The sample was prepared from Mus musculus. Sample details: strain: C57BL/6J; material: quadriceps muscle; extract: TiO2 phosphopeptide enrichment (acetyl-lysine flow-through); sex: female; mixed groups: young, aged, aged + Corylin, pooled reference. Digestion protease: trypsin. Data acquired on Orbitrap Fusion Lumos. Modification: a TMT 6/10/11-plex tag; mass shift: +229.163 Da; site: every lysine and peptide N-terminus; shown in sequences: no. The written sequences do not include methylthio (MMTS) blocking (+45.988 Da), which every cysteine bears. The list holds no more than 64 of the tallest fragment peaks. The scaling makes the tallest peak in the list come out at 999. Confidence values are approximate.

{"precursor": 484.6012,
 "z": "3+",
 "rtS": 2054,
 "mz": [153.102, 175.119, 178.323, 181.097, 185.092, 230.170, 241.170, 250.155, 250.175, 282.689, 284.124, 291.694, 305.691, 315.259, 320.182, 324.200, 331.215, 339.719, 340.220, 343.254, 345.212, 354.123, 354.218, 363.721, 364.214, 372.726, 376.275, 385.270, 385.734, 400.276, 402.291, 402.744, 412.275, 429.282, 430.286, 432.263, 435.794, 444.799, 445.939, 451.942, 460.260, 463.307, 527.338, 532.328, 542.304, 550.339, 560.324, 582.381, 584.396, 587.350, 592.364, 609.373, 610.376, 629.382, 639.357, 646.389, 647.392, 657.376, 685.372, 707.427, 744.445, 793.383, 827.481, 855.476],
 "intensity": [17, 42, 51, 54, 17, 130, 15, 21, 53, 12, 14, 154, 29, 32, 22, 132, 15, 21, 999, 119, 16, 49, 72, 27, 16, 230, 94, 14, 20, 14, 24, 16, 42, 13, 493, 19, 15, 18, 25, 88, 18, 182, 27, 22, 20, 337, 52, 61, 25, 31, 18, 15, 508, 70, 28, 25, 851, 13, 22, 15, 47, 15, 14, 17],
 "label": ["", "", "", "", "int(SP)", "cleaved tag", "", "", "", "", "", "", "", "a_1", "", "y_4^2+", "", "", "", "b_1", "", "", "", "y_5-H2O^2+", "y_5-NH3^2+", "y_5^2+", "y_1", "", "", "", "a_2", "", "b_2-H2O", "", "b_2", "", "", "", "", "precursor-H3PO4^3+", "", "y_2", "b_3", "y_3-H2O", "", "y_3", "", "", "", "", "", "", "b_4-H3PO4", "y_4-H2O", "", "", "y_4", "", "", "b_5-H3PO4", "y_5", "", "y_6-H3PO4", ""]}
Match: LSPT[Phospho]PPSSK
Estimated probability: 99%
PTMs: phosphorylation on T4; Molecular formula: C56[13C]8H109N12[15N]2O21P; Precursor mass error: -1.4 ppm; Cleavages seen: 8 of 8; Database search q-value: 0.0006; Organism: Mus musculus; Precursor neutral mass: 1450.782 Da; Order not shown by the fragments: none